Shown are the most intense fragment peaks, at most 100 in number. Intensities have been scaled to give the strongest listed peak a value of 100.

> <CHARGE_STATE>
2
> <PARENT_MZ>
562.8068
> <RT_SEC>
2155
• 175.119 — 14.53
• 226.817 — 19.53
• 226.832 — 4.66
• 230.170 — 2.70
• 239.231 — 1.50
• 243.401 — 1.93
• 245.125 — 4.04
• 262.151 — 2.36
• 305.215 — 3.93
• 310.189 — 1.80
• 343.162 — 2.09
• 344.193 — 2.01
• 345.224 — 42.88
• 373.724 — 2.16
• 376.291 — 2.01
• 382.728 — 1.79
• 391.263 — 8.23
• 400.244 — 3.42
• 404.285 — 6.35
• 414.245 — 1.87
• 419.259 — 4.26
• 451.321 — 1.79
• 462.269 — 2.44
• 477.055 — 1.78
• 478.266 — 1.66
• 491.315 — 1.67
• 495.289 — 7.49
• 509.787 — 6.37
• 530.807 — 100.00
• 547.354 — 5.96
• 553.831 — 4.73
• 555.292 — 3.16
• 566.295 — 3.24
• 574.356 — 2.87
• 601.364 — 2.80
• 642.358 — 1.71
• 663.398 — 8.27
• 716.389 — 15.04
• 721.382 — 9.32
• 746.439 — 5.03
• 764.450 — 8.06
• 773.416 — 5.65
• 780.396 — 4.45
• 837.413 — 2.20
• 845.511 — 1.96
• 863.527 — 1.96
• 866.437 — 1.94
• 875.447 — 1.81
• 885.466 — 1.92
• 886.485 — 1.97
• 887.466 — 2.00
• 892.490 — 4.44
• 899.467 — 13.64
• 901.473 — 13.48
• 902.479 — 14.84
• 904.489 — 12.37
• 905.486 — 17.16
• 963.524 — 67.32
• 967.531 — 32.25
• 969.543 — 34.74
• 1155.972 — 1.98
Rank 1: [TMTpro]-NM[Oxidation]VDGIR
Chance of being right: 90%
Other contenders: none in contention
Mods: a TMTpro tag on the N-terminus and oxidation on M2 | Elemental formula: C40[13C]7H82N12[15N]2O15S | Calculated mass: 1123.5980 Da | Mass error: +0.9 ppm | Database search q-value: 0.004 | From protein: Putative N-acetylneuraminic acid synthetase (neuB, Q6MMF1) | Taxon: Bdellovibrio bacteriovorus | Measured neutral mass: 1123.599 Da | Order not shown by the fragments: V3-D4
Identified fragments: 175.119 [y1] | 305.215 [tag ion] | 345.224 [y3] | 391.263 [a1] | 419.259 [b1] | 530.807 [precursor-CH4SO++] | 566.295 [b2] | 601.364 [b3-CH4SO] | 642.358 [y6-CH4SO] | 716.389 [b4-CH4SO] | 773.416 [b5-CH4SO] | 780.396 [b4] | 837.413 [b5]
Probably mixed in: [TMTpro]-VSTATVSR, 2+, precursor 562.83. Ions: 262.151 [y2] | 462.269 [y4] | 491.315 [b2] | 663.398 [b4] | 721.382 [y7] | 764.450 [b5]

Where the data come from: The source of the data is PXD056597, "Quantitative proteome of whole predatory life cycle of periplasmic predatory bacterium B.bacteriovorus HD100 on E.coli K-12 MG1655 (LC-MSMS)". The biological material was derived from Bdellovibrio bacteriovorus HD100. Sample conditions: strain: HD100 and K-12 MG1655; material: cell pellet; genotype: wild type; medium: Ca/HEPES buffer. The enzyme used for digestion was trypsin. These spectra were measured on Orbitrap Fusion Lumos.